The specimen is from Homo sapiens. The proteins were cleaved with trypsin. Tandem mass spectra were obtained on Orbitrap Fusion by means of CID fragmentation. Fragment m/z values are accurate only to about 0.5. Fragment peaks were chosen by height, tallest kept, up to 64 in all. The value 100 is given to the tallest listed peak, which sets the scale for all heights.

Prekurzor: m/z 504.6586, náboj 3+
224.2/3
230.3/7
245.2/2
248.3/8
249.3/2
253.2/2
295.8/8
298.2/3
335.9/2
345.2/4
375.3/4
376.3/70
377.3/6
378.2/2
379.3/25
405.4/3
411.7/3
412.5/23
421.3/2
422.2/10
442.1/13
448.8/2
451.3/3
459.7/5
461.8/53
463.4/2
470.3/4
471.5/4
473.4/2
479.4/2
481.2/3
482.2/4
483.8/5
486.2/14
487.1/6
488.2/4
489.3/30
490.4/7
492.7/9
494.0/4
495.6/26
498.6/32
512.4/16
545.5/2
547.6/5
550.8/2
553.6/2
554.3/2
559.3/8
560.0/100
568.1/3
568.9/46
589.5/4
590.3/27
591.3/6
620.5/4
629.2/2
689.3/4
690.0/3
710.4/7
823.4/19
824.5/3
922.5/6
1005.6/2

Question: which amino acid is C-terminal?
It is lysine (K).

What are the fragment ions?
b8-18(2+)	560.0
y1	376.3
b6(2+)	461.8
b8(2+)	568.9
prec-18(3+)	498.6
y2	489.3
y3	590.3
b5(2+)	412.5
b5	823.4
b7(2+)	512.4
y3(2+)	295.8
y2 isotope	490.4
b4	710.4
y1 isotope	377.3
b6	922.5
y3 isotope	591.3
y4(2+)	345.2
b5 isotope	824.5
b7-18	1005.6

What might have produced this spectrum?
[TMT6plex]-GLFYLVTIK[TMT6plex]
Confidence in the match: 0.99
Also possible: none

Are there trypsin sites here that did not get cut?
It has none.